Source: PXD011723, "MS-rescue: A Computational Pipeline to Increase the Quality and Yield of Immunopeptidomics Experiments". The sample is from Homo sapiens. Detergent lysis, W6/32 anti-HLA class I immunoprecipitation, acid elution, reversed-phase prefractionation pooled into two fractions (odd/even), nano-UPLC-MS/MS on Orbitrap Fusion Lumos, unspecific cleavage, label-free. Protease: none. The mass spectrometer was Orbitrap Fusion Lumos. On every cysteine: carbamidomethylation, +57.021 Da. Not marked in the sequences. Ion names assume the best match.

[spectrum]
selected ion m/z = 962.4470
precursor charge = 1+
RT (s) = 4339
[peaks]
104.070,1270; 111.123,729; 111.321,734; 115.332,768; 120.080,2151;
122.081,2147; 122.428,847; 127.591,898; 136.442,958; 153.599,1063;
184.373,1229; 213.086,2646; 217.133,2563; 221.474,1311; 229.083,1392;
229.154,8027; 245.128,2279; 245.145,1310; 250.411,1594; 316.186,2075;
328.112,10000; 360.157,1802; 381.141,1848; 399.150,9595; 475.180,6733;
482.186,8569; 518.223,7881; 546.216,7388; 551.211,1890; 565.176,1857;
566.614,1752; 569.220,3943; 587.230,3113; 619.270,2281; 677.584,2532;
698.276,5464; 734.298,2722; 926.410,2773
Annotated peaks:
mz,ion
229.154,y(2) +PL
316.186,y(3) +S
245.128,b(2) +FP
360.157,b(3) +D
475.180,b(4) +D
546.216,b(5) +A
734.298,b(7) +TS
217.133,a(2)
518.223,a(5)
328.112,int PDD
399.150,int PDDA
587.230,int PDDATS
120.080,imm F
ID: FPDDATSPL (99%)
Modifications: none
Elemental formula: C43H63N9O16
Intensity explained: 56%
Source protein: Importin subunit alpha-1 (KPNA2, P52292)
Position in protein: 56-64
Organism: Homo sapiens
Precursor neutral mass: 961.440 Da
Order not shown by the fragments: F1-P2, P8-L9